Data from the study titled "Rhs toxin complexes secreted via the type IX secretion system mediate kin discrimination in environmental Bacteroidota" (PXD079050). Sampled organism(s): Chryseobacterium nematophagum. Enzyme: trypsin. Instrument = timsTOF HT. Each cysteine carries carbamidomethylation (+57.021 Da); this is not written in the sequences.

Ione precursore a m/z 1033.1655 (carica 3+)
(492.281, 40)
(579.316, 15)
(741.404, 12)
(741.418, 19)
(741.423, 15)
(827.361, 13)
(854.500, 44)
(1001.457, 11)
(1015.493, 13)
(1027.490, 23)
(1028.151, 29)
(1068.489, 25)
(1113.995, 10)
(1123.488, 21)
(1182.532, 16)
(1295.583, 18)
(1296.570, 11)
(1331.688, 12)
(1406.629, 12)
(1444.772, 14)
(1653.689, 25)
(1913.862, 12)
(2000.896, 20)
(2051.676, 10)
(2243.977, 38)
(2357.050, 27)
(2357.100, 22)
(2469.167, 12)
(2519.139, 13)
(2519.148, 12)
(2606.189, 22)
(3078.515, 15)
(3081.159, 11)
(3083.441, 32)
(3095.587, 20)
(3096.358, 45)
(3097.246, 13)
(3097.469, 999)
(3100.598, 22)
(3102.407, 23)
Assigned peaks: 492.28 (y4), 579.32 (y5), 741.42 (b7), 827.36 (y15^2+), 854.50 (b8), 1015.49 (b18^2+), 1027.49 (precursor-17^3+), 1068.49 (y10), 1182.53 (y11), 1296.57 (y12), 1331.69 (b12), 1406.63 (y13-18), 1444.77 (b13), 1653.69 (y15), 1913.86 (y17), 2000.90 (y18), 2243.98 (y20), 2357.05 (y21), 2519.15 (b23), 2606.19 (b24), 3097.47 (precursor)
Candidates:
* AEKDLALINESFINDQNNGTDDTSPTFK 90%
Molecular formula: C132H205N35O51
Calculated monoisotopic mass: 3096.4524 Da
Precursor mass error: +7.2 ppm
Intensity explained: 80%
Backbone bonds with an ion: 11 of 27
From protein: TraR/DksA family transcriptional regulator (D1631_04570, A0A3M7TCP6)
Organism: Chryseobacterium nematophagum
Stretches of unproven order: A1-L7, N9-E10, N14-Q16, G19-T23, P25-K28